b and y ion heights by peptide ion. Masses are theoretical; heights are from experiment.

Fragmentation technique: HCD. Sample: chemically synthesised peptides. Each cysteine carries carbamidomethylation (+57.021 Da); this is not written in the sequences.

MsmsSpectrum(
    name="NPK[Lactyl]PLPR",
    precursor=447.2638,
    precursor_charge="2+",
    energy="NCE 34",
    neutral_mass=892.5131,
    data=[(175.119, 74, "y1"), (212.103, 3, "b2"), (272.172, 43, "y2"), (385.256, 3, "y3"), (390.242, 2, "y6++"), (412.219, 7, "b3"), (482.309, 100, "y4"), (682.425, 5, "y5"), (779.477, 2, "y6")]
)

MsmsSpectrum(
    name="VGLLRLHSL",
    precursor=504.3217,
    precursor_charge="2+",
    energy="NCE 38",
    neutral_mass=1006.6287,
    data=[(110.071, 32, "Imm-H"), (132.102, 14, "y1"), (157.097, 13, "b2"), (219.134, 26, "y2"), (270.181, 10, "b3"), (356.193, 11, "y3"), (369.735, 4, "y6++"), (395.258, 10, "b7++"), (426.277, 3, "y7++"), (438.774, 11, "b8++"), (454.787, 7, "y8++"), (469.277, 3, "y4"), (539.366, 35, "b5"), (625.378, 18, "y5"), (652.450, 19, "b6"), (738.462, 43, "y6"), (789.509, 21, "b7"), (851.546, 21, "y7"), (876.541, 1, "b8"), (908.568, 100, "y8")]
)

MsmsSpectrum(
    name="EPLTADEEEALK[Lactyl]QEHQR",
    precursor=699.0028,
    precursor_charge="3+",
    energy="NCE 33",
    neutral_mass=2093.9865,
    data=[(175.119, 45, "y1"), (227.103, 6, "b2"), (303.178, 32, "y2"), (340.187, 5, "b3"), (440.236, 40, "y3"), (441.234, 9, "b4"), (449.230, 16, "y6++"), (505.773, 11, "y7++"), (541.291, 21, "y8++"), (569.279, 44, "y4"), (605.812, 17, "y9++"), (670.334, 16, "y10++"), (697.338, 84, "y5"), (734.855, 26, "y11++"), (792.368, 80, "y12++"), (827.887, 80, "y13++"), (828.386, 58, "b14++"), (878.411, 61, "y14++"), (897.454, 100, "y6"), (934.953, 15, "y15++"), (1010.538, 67, "y7"), (1081.575, 61, "y8"), (1210.617, 25, "y9"), (1339.660, 15, "y10")]
)

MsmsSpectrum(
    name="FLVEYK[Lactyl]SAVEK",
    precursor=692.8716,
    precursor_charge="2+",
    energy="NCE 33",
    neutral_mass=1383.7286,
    data=[(147.113, 19, "y1"), (261.160, 100, "b2"), (276.155, 5, "y2"), (360.228, 7, "b3"), (375.224, 6, "y3"), (446.261, 8, "y4"), (448.740, 3, "y7++"), (489.271, 12, "b4"), (533.293, 17, "y5"), (733.409, 15, "y6"), (896.472, 32, "y7"), (1025.515, 33, "y8"), (1124.583, 29, "y9"), (1237.667, 6, "y10")]
)

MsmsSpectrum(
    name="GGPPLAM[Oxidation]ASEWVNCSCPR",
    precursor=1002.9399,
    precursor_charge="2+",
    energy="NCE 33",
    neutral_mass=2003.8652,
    data=[(175.119, 29, "y1"), (212.103, 100, "b3"), (272.172, 76, "y2"), (309.156, 70, "b4"), (422.240, 64, "b5"), (493.277, 88, "b6"), (640.312, 29, "b7"), (711.349, 25, "b8"), (793.308, 60, "y6"), (927.424, 16, "b10")]
)

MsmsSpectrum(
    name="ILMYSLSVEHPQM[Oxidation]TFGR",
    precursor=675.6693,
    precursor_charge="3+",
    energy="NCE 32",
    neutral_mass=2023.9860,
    data=[(175.119, 35, "y1"), (227.175, 100, "b2"), (358.216, 10, "b3"), (426.705, 10, "y7++"), (480.257, 10, "y4"), (495.235, 20, "y8++"), (559.756, 5, "y9++"), (608.311, 10, "b5"), (609.290, 15, "y10++"), (652.806, 40, "y11++"), (709.348, 25, "y12++"), (752.864, 70, "y13++"), (834.396, 55, "y14++"), (852.403, 70, "y7"), (899.916, 60, "y15++"), (956.458, 20, "y16++"), (989.462, 25, "y8"), (1118.505, 20, "y9"), (1217.573, 5, "y10"), (1304.605, 10, "y11")]
)

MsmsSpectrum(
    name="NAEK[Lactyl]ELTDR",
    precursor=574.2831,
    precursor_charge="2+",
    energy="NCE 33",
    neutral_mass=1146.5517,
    data=[(175.119, 46, "y1"), (186.087, 65, "b2"), (290.146, 14, "y2"), (315.130, 25, "b3"), (391.194, 45, "y3"), (417.222, 13, "y6++"), (481.743, 3, "y7++"), (504.278, 67, "y4"), (515.246, 5, "b4"), (517.262, 3, "y8++"), (633.320, 96, "y5"), (644.289, 2, "b5"), (833.436, 100, "y6"), (962.479, 98, "y7"), (973.447, 1, "b8"), (1033.516, 10, "y8")]
)